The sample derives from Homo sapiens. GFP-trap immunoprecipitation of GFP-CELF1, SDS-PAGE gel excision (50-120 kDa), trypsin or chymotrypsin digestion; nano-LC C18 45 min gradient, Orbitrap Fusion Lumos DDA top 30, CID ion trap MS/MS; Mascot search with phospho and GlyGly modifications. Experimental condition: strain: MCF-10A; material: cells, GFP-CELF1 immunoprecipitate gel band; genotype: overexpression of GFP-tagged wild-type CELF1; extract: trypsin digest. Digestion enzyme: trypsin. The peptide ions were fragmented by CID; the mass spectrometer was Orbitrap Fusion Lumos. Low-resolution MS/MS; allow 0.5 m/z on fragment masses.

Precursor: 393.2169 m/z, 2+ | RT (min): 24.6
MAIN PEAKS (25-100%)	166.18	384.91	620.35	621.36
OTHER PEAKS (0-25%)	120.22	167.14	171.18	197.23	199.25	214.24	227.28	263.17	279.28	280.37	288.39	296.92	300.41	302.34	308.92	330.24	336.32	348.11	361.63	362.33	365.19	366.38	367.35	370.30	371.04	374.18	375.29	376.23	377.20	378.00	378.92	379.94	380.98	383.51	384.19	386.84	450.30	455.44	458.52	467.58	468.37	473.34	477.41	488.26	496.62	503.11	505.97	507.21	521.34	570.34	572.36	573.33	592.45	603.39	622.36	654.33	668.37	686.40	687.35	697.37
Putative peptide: VNVHGIF
Est. probability: 0.99
Mods: none
Molecular formula: C37H56N10O9
Matched intensity: 44%
Cleavages seen: 6 of 6
Protein's organism: Homo sapiens
Measured neutral mass: 784.419 Da
Cleavage: one end was not made by the enzyme
Order taken from the database: none
Identified fragments:
y1	166.18
y2	279.28
y3	336.32
y4	473.34
y5	572.36
y6	686.40
b2	214.24
b4	450.30
b6	620.35
b6-NH3	603.39
precursor-H2O++	384.19
Imm-F	120.22
y5 isotope	573.33
b6 isotope	621.36
y6 isotope	687.35